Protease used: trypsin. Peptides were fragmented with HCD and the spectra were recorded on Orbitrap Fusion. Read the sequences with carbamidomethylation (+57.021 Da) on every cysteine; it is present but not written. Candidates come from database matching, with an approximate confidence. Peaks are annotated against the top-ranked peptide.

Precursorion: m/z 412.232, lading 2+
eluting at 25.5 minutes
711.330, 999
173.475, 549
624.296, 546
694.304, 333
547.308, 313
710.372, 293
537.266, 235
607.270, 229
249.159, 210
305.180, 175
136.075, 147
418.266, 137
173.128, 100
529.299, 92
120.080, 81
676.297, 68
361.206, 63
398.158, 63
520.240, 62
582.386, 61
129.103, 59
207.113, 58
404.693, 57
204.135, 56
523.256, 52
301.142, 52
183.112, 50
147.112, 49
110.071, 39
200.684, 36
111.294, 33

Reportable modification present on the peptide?
None.

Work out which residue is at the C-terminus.
Residue: lysine (K).

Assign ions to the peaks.
147.112 → y1
204.135 → y2
305.180 → y3
418.266 → y4
547.308 → y5
710.372 → y6
129.103 → y1-H2O
529.299 → y5-H2O
249.159 → a2
136.075 → immonium Y

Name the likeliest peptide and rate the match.
LYELTGK
Posterior probability: 99%

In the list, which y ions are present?
y1, y2, y3, y4, y5 and y6.

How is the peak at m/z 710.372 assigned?
You are looking at y6 at m/z 710.372, which corresponds to the last 6 residues (YELTGK), charge 1+.

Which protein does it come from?
orotate phosphoribosyltransferase (ura5, B6JWC0), residues 84 to 90.